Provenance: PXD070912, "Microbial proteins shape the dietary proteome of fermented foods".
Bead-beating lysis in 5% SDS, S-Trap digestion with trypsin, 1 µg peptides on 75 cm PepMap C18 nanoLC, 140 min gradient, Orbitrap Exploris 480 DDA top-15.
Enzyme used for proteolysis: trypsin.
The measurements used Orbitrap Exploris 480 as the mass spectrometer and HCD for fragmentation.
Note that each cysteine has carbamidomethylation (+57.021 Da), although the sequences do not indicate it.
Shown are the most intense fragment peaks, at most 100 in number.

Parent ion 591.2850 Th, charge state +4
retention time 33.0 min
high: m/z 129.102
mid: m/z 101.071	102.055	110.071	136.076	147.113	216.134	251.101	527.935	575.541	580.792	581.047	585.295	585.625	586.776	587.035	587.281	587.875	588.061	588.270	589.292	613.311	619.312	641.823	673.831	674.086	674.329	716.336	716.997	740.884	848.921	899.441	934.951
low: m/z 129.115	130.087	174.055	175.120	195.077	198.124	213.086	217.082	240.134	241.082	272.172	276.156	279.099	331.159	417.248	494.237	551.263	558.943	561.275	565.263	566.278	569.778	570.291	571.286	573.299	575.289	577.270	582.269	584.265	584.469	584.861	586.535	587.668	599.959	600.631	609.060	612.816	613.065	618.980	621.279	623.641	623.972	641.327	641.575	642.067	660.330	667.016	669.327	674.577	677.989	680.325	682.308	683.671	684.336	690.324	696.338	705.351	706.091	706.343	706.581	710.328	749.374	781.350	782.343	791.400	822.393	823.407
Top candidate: SKDYATDTAQKSKDYAGDAAQK 99%
Molecular formula: C99H156N28O39; Theoretical neutral mass: 2361.1084 Da; Precursor mass error: +1.0 ppm; Cleavages seen: 15 of 21
Ions assigned:
101.071  immonium Q
129.102  y1-H2O
130.087  y1-NH3
136.076  immonium Y
147.113  y1
198.124  b2-H2O
216.134  b2
331.159  b3
417.248  y4
527.935  y15+++
565.263  b5
566.278  y16+++
571.286  y6-H2O
577.270  y11++
586.776  precursor-H2O++++
587.035  precursor-NH3++++
587.281  precursor-NH3++++ iso1
589.292  y6
599.959  y17+++
623.641  y18+++
623.972  y18+++ iso1
641.327  y12++
660.330  y7
677.989  y19+++
696.338  y13-H2O++
705.351  y13++
716.336  y20+++
740.884  y14++
781.350  b7
791.400  y15++
823.407  y8
848.921  y16++
899.441  y17++
934.951  y18++